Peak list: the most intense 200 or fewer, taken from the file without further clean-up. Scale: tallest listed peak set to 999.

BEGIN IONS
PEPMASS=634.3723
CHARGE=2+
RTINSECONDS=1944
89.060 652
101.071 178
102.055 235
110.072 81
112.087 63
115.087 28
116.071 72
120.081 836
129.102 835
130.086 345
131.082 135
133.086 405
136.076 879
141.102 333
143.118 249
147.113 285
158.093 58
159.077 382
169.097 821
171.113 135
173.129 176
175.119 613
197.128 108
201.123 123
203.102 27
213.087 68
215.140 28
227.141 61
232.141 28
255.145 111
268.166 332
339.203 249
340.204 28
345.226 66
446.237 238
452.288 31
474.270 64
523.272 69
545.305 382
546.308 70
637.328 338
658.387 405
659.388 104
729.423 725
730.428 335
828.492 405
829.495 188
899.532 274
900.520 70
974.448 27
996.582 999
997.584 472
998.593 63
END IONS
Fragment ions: y1+ +R (175.119), y4+ +SSP (446.237), y5+ +V (545.305), y6+ +I (658.387), y7+ +A (729.423), y8+ +V (828.492), y9+ +A (899.532), b2+ +SA (159.077), b11+ (996.582), y1-NH3+ (158.093), y2-NH3+ (255.145), a2+ (131.082), int PAV (268.166), int PAVA (339.203), int PAVAI (452.288), R-NH3 immonium (112.087), int PAVA isotope (340.204), y5+ isotope (546.308), y6+ isotope (659.388), y7+ isotope (730.428), y8+ isotope (829.495), b11+ isotope (997.584), b11+ 2nd isotope (998.593)
Top candidate: SALPAVAIVSSPR, near certain
Modified residues: none
Calculated monoisotopic mass: 1266.7296 Da
Precursor mass error: +0.4 ppm
Share of listed intensity explained: 47%
Bond coverage: 9 of 12
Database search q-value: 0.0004
Precursor neutral mass: 1266.730 Da

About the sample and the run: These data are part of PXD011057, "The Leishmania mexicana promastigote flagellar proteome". The material is from Leishmania mexicana MHOM/GT/2001/U1103. Sample details: run type: fraction series; time: promastigote stage; material: deflagellated cell bodies; extract: detergent-soluble (1% octylglucoside supernatant); fraction: gel slice 3. The digesting enzyme was trypsin. Which instrument? Q Exactive.